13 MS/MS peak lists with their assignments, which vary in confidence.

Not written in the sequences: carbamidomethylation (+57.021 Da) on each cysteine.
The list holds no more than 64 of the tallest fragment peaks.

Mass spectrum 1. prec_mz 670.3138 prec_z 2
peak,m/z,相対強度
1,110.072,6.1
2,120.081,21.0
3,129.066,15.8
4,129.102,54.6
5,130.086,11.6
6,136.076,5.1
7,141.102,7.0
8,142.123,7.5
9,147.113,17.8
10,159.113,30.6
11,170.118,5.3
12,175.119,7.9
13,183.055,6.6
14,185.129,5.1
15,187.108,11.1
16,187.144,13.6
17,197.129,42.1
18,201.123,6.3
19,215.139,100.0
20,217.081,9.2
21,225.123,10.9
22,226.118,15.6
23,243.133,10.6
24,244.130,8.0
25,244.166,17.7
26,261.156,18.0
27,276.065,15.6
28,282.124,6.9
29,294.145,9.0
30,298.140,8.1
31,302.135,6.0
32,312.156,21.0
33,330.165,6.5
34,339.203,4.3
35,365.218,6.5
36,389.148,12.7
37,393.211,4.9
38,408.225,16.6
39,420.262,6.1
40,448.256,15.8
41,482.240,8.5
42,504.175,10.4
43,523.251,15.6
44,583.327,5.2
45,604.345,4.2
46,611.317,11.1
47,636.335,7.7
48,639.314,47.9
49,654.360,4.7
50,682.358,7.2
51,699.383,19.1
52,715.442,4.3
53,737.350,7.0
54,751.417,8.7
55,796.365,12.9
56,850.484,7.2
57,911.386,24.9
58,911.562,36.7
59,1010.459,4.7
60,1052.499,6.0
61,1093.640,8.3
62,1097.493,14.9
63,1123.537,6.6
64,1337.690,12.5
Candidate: EISVDCLDFNK 99%
Order not fixed by the main ion series: E1-I2
Peak annotations: 147.113 y_1; 261.156 y_2; 408.225 y_3; 523.251 y_4; 636.335 y_5; 796.365 y_6; 911.386 y_7; 1010.459 y_8; 1097.493 y_9; 243.133 b_2; 330.165 b_3; 129.102 y_1-H2O; 130.086 y_1-NH3; 244.130 y_2-NH3; 225.123 b_2-H2O; 312.156 b_3-H2O; 215.139 a_2; 302.135 internal-SVD; 389.148 internal-DCL; 504.175 internal-DCLD; 120.081 F immonium

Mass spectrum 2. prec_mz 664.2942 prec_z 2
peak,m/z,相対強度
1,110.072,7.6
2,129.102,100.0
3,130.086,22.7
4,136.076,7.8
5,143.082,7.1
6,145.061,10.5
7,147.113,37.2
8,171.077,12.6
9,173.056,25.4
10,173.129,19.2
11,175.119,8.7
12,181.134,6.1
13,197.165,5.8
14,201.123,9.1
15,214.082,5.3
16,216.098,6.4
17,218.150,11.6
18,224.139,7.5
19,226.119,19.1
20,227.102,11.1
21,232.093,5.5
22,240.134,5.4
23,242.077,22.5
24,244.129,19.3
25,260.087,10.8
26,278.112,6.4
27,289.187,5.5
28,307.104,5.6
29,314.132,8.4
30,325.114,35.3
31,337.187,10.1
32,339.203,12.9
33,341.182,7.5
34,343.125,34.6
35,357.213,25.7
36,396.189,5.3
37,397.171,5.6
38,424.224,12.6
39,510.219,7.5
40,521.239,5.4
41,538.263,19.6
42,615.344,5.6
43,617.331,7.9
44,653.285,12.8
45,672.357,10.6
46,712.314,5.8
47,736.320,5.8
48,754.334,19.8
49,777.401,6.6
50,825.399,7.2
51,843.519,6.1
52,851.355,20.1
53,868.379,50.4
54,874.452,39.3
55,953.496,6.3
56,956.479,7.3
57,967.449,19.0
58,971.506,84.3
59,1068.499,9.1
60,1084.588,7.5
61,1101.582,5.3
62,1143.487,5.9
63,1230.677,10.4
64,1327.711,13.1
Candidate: DGSTVNTDNSW(+3.99)K 90%
Order not fixed by the main ion series: D1-G2
Peak annotations: 147.113 y_1; 337.187 y_2; 424.224 y_3; 538.263 y_4; 653.285 y_5; 754.334 y_6; 868.379 y_7; 967.449 y_8; 1068.499 y_9; 173.056 b_2; 260.087 b_3; 129.102 y_1-H2O; 130.086 y_1-NH3; 521.239 y_4-NH3; 736.320 y_6-H2O; 851.355 y_7-NH3; 242.077 b_3-H2O; 343.125 b_4-H2O; 145.061 a_2; 232.093 a_3

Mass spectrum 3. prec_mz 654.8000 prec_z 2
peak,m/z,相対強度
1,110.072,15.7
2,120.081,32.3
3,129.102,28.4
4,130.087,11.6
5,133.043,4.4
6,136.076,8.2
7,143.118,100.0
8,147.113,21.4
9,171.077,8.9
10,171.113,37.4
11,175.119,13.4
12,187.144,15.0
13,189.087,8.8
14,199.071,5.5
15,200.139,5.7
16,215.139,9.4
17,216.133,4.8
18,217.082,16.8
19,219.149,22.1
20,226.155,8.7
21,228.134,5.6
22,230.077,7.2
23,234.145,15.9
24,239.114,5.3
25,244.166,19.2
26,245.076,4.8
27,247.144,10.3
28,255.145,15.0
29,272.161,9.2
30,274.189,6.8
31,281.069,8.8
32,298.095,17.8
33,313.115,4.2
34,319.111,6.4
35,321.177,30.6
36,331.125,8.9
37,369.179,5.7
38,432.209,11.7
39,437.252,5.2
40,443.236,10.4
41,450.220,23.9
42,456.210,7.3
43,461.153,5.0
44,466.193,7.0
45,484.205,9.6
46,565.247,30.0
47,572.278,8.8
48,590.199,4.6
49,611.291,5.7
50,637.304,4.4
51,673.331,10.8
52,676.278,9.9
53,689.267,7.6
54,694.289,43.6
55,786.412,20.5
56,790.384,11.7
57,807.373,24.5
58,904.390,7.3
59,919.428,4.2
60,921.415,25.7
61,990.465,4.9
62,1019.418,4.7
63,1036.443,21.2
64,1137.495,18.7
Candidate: GLTDNLEDESSK selected as M+1 90%
Protein: Protein abrupt (LOC118273137, A0A2H1VML0)
Order not fixed by the main ion series: G1-L2
Peak annotations: 147.113 y_1; 234.145 y_2; 321.177 y_3; 450.220 y_4; 565.247 y_5; 694.289 y_6; 807.373 y_7; 921.415 y_8; 1036.443 y_9; 1137.495 y_10; 171.113 b_2; 272.161 b_3; 129.102 y_1-H2O; 130.087 y_1-NH3; 216.133 y_2-H2O; 432.209 y_4-H2O; 676.278 y_6-H2O; 904.390 y_8-NH3; 1019.418 y_9-NH3; 369.179 b_4-H2O; 484.205 b_5-NH3; 143.118 a_2; 244.166 a_3; 187.144 internal-LT-CO; 189.087 internal-TD-CO; 199.071 internal-TD-H2O; 200.139 internal-NL-CO; 215.139 internal-LT; 217.082 internal-TD; 228.134 internal-NL; 230.077 internal-DN; 245.076 internal-ED; 313.115 internal-TDN-H2O; 331.125 internal-TDN; 461.153 internal-EDES

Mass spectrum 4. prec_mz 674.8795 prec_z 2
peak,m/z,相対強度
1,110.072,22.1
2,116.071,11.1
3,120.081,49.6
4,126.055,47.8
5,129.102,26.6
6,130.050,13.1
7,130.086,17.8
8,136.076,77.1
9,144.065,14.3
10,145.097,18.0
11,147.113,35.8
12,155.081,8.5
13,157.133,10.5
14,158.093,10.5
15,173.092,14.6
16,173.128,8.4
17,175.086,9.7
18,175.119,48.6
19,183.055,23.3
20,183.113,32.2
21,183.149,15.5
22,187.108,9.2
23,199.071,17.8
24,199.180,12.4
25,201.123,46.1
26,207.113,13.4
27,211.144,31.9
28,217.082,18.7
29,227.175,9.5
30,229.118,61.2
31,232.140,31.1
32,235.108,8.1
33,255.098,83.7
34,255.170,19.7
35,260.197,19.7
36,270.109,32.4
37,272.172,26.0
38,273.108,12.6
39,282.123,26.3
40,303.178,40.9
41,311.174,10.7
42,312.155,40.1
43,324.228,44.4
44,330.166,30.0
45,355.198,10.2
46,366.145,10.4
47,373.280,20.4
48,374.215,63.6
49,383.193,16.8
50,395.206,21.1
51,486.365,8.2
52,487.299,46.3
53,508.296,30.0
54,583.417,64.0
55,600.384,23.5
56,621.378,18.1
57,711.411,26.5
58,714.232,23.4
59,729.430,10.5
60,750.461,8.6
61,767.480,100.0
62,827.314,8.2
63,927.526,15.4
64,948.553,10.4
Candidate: LDTAYW(+15.99)PLLLK 75%
Peak annotations: 147.113 y_1; 260.197 y_2; 373.280 y_3; 486.365 y_4; 583.417 y_5; 948.553 y_7; 229.118 b_2; 330.166 b_3; 129.102 y_1-H2O; 130.086 y_1-NH3; 312.155 b_3-H2O; 383.193 b_4-H2O; 201.123 a_2; 324.228 internal-PLL; 136.076 Y immonium

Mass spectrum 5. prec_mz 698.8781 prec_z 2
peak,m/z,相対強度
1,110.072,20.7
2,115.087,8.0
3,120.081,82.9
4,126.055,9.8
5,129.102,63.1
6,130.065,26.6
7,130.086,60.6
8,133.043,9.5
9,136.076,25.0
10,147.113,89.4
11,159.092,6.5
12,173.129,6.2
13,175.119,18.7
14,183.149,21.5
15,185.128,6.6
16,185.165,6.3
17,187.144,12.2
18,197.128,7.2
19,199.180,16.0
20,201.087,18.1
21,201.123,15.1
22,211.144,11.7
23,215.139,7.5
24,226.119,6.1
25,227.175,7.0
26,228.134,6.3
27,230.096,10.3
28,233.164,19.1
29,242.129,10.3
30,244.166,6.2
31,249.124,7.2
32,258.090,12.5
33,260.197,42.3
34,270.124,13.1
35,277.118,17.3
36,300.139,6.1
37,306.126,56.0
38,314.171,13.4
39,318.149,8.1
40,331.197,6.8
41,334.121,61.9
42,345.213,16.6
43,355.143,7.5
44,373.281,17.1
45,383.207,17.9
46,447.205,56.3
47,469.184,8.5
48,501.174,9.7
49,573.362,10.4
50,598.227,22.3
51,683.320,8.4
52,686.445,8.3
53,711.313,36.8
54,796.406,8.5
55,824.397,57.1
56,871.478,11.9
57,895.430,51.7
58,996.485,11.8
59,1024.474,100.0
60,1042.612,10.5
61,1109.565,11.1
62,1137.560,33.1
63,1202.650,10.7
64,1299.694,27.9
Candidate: PPCNELLAELIK 99%
Order not fixed by the main ion series: none
Peak annotations: 147.113 y_1; 260.197 y_2; 373.281 y_3; 573.362 y_5; 686.445 y_6; 1042.612 y_9; 1202.650 y_10; 1299.694 y_11; 355.143 b_3; 469.184 b_4; 598.227 b_5; 711.313 b_6; 824.397 b_7; 895.430 b_8; 1024.474 b_9; 1137.560 b_10; 129.102 y_1-H2O; 130.086 y_1-NH3; 683.320 a_6; 796.406 a_7; 996.485 a_9; 1109.565 a_10; 185.128 internal-LA; 199.180 internal-LL-CO; 201.087 internal-AE; 227.175 internal-LL; 230.096 internal-PC-CO; 258.090 internal-PC; 314.171 internal-LAE; 501.174 internal-PCNE; 133.043 C(cam) immonium

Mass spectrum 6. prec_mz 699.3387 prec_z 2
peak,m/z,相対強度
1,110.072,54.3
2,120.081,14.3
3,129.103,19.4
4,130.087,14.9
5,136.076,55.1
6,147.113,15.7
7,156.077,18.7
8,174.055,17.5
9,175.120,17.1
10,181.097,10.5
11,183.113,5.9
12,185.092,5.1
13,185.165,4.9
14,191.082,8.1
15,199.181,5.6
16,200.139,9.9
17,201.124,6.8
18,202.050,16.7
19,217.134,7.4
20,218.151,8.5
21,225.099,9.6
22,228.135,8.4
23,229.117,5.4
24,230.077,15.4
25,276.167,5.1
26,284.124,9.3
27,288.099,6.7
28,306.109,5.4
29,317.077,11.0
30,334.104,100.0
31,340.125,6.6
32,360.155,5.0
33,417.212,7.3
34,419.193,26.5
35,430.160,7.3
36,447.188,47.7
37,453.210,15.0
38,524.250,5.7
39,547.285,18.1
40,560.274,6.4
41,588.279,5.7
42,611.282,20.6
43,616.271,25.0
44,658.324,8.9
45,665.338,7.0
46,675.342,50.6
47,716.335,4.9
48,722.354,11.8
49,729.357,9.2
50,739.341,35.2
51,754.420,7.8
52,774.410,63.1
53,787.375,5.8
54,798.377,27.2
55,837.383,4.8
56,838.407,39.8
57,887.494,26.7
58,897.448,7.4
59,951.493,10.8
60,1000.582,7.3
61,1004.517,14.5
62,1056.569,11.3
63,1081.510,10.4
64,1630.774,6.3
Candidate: W(+31.99)DLLVQSTM(+15.99)TR 90%
Order not fixed by the main ion series: W1-D2, T8-M9
Peak annotations: 175.120 y_1; 276.167 y_2; 524.250 y_4; 611.282 y_5; 739.341 y_6; 838.407 y_7; 951.493 y_8; 334.104 b_2; 447.188 b_3; 560.274 b_4; 547.285 y_5-CH4SO; 675.342 y_6-CH4SO; 774.410 y_7-CH4SO; 887.494 y_8-CH4SO; 1000.582 y_9-CH4SO; 191.082 a_1; 306.109 a_2; 419.193 a_3

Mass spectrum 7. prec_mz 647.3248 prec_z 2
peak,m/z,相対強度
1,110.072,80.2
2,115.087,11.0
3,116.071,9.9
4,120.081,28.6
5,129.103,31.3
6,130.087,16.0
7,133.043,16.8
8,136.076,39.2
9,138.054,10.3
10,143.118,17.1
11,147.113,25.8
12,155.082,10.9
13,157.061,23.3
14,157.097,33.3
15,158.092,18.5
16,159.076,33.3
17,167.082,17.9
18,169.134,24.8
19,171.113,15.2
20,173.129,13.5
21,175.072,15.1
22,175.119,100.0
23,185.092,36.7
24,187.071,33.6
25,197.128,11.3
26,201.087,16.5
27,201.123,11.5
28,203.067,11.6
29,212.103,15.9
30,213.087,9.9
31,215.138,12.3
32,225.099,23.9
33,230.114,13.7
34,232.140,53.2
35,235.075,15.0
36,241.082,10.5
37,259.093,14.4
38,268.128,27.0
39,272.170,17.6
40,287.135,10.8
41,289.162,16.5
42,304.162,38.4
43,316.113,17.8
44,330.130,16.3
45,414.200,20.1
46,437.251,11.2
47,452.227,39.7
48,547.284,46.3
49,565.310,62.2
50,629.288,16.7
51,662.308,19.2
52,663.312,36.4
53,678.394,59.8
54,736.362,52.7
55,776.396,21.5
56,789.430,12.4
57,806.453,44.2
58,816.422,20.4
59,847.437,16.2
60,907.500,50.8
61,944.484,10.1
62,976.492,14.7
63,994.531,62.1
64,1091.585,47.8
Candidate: SDPSTQILYNR 99%
Order not fixed by the main ion series: S1-D2
Peak annotations: 175.119 y_1; 289.162 y_2; 452.227 y_3; 565.310 y_4; 678.394 y_5; 806.453 y_6; 907.500 y_7; 994.531 y_8; 1091.585 y_9; 203.067 b_2; 158.092 y_1-NH3; 789.430 y_6-NH3; 175.072 a_2; 414.200 internal-PSTQ; 136.076 Y immonium

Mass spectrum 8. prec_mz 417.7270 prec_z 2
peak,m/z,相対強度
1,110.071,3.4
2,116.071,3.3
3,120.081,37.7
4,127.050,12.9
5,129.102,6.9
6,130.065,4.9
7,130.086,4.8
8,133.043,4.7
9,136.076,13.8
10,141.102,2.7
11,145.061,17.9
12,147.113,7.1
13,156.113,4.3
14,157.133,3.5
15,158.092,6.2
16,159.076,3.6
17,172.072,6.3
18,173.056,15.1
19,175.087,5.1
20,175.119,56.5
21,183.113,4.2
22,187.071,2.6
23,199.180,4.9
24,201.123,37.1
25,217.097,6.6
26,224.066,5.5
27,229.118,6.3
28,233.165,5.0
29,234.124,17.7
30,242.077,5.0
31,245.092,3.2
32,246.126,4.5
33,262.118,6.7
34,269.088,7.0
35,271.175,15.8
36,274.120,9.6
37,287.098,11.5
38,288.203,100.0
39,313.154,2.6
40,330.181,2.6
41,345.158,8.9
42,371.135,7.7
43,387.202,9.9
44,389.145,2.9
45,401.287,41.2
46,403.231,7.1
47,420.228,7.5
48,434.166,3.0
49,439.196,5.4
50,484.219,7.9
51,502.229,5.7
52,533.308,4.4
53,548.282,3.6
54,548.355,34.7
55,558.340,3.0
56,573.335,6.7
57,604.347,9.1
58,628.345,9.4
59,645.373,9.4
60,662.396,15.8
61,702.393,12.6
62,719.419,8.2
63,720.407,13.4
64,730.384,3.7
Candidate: N(+0.98)GNFIIR 99%
Order not fixed by the main ion series: none
Peak annotations: 175.119 y_1; 288.203 y_2; 401.287 y_3; 548.355 y_4; 662.396 y_5; 719.419 y_6; 173.056 b_2; 287.098 b_3; 434.166 b_4; 158.092 y_1-NH3; 271.175 y_2-NH3; 645.373 y_5-NH3; 702.393 y_6-NH3; 269.088 b_3-H2O; 145.061 a_2; 172.072 internal-GN; 234.124 internal-NF-CO; 262.118 internal-NF; 120.081 F immonium

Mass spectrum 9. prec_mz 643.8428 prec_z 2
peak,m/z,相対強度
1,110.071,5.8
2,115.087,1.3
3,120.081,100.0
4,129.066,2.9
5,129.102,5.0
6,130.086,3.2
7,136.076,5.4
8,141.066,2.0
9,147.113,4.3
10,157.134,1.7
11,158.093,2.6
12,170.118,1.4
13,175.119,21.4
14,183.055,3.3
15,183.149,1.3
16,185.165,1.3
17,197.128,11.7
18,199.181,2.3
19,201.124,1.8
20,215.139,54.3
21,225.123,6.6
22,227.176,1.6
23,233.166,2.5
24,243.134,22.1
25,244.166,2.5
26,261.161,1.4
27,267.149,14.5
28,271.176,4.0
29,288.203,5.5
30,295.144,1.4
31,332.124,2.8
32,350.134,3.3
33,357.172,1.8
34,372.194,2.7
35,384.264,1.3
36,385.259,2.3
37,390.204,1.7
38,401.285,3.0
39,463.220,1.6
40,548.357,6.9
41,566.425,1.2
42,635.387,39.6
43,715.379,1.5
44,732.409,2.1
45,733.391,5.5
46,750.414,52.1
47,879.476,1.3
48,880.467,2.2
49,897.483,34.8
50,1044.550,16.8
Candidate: ELFFN(+0.98)SFLLR 99%
Order not fixed by the main ion series: E1-L2
Peak annotations: 175.119 y_1; 288.203 y_2; 401.285 y_3; 548.357 y_4; 635.387 y_5; 750.414 y_6; 897.483 y_7; 1044.550 y_8; 243.134 b_2; 390.204 b_3; 158.093 y_1-NH3; 271.176 y_2-NH3; 384.264 y_3-NH3; 732.409 y_6-H2O; 733.391 y_6-NH3; 879.476 y_7-H2O; 225.123 b_2-H2O; 372.194 b_3-H2O; 215.139 a_2; 199.181 internal-LL-CO; 227.176 internal-LL; 233.166 internal-LF-CO; 261.161 internal-LF; 267.149 internal-FF-CO; 295.144 internal-FF; 332.124 internal-FN(+0.98)S-H2O; 350.134 internal-FN(+0.98)S; 463.220 internal-N(+0.98)SFL; 120.081 F immonium

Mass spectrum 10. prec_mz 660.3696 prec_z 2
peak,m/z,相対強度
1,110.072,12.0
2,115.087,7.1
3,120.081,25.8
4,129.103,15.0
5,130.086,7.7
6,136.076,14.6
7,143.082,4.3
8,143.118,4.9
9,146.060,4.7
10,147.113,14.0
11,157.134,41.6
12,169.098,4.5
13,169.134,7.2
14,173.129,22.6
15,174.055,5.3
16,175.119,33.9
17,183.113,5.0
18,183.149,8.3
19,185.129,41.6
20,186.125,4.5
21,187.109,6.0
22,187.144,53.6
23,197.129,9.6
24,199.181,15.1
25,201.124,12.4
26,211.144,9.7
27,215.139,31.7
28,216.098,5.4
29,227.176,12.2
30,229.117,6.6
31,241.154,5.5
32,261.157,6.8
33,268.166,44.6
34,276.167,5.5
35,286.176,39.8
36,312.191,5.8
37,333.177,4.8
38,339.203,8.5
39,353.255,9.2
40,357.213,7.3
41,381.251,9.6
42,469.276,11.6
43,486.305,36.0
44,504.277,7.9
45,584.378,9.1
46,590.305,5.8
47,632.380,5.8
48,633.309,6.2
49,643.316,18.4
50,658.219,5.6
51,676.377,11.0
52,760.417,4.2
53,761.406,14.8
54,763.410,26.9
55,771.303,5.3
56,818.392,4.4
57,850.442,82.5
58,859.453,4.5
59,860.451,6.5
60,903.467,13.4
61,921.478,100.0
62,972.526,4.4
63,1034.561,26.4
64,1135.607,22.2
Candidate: ALTLASSW(+3.99)PLTR 90%
Order not fixed by the main ion series: A1-L2, P9-L10
Peak annotations: 175.119 y_1; 276.167 y_2; 486.305 y_4; 676.377 y_5; 763.410 y_6; 850.442 y_7; 921.478 y_8; 1034.561 y_9; 1135.607 y_10; 185.129 b_2; 286.176 b_3; 469.276 y_4-NH3; 903.467 y_8-H2O; 268.166 b_3-H2O; 381.251 b_4-H2O; 157.134 a_2; 183.149 internal-PL-CO; 187.144 internal-LT-CO; 197.129 internal-LT-H2O; 211.144 internal-PL; 215.139 internal-LT; 312.191 internal-PLT

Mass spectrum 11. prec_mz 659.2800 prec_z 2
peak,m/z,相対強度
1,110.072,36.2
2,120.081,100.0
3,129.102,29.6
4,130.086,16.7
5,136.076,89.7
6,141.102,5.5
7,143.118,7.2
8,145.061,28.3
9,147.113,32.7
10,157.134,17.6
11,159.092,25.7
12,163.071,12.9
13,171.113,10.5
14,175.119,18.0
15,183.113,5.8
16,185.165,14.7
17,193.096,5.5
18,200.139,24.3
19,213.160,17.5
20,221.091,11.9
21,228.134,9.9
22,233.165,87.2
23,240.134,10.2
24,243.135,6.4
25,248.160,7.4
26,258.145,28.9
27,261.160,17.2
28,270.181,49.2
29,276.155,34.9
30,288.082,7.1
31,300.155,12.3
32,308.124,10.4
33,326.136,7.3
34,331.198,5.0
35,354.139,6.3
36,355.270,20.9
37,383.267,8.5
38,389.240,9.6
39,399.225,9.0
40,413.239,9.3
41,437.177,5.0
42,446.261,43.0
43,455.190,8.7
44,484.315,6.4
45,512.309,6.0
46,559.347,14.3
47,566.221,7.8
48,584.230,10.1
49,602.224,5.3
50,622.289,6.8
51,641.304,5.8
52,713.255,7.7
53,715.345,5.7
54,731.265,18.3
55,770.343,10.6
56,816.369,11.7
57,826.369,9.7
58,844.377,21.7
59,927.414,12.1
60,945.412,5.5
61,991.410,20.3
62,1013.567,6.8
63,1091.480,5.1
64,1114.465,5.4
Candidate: FIESHTEM(+15.99)YGS selected as M+1 98%
Order not fixed by the main ion series: F1-I2, E3-T6, G10-S11
Peak annotations: 163.071 y_2; 326.136 y_3; 602.224 y_5; 261.160 b_2; 715.345 b_6; 844.377 b_7; 991.410 b_8; 145.061 y_2-H2O; 308.124 y_3-H2O; 826.369 b_7-H2O; 927.414 b_8-CH4SO; 233.165 a_2; 193.096 internal-YG-CO; 221.091 internal-YG; 243.135 internal-IE; 354.139 internal-ESH; 455.190 internal-ESHT; 110.072 H immonium; 120.081 F immonium; 136.076 Y immonium

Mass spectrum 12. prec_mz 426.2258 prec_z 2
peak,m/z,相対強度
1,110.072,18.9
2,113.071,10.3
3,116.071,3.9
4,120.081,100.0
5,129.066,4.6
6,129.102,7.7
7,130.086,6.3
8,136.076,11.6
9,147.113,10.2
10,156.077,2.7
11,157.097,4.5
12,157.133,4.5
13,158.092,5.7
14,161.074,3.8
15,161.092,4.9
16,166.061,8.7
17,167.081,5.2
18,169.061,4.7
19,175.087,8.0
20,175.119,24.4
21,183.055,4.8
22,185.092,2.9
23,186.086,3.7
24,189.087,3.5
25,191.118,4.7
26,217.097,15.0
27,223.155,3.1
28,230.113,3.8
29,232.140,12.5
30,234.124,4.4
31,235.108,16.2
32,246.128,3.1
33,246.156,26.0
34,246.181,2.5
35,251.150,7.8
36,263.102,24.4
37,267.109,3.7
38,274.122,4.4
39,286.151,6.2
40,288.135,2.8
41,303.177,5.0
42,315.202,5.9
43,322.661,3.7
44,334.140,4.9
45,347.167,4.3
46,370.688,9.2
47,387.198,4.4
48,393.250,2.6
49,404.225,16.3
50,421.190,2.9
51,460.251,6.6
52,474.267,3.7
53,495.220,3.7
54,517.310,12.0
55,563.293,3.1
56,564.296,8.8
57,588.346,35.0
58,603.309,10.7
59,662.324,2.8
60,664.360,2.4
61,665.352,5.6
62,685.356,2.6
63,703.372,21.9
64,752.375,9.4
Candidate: FDALTQR selected as M+1 99%
Order not fixed by the main ion series: none
Peak annotations: 175.119 y_1; 303.177 y_2; 404.225 y_3; 517.310 y_4; 588.346 y_5; 703.372 y_6; 263.102 b_2; 334.140 b_3; 158.092 y_1-NH3; 286.151 y_2-NH3; 387.198 y_3-NH3; 685.356 y_6-H2O; 235.108 a_2; 230.113 internal-TQ; 120.081 F immonium

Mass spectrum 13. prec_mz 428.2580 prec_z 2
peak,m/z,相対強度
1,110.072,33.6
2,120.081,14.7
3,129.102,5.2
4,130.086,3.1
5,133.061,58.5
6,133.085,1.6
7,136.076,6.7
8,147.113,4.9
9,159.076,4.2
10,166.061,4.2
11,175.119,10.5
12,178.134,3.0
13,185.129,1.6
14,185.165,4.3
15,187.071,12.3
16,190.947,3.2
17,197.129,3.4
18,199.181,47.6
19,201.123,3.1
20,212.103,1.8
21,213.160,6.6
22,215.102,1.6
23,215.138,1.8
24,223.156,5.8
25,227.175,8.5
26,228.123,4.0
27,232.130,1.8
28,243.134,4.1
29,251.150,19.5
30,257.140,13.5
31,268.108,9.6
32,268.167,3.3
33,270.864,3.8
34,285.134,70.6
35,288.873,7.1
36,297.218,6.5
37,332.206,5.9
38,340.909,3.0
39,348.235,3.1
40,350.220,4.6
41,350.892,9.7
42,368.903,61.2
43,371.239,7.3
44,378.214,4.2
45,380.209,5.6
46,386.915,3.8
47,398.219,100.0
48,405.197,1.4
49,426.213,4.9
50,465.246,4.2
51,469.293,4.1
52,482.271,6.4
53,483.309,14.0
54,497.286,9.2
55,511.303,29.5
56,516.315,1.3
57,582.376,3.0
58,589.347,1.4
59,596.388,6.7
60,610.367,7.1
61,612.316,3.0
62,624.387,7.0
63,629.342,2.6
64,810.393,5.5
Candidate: LLFHLVN 95%
Order not fixed by the main ion series: none
Peak annotations: 133.061 y_1; 232.130 y_2; 482.271 y_4; 629.342 y_5; 227.175 b_2; 511.303 b_4; 624.387 b_5; 215.102 y_2-NH3; 465.246 y_4-NH3; 612.316 y_5-NH3; 199.181 a_2; 483.309 a_4; 596.388 a_5; 350.220 internal-HLV; 398.219 internal-LFH; 497.286 internal-FHLV; 110.072 H immonium; 120.081 F immonium

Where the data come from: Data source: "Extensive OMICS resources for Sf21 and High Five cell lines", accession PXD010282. The study's record names Spodoptera frugiperda and Trichoplusia ni. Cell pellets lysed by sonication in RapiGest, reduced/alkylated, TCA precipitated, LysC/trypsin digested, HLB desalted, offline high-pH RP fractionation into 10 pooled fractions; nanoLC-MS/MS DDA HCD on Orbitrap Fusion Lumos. The proteins underwent trypsin digestion. Multiply charged fragments may be listed at their singly charged m/z, since the data were charge-deconvoluted.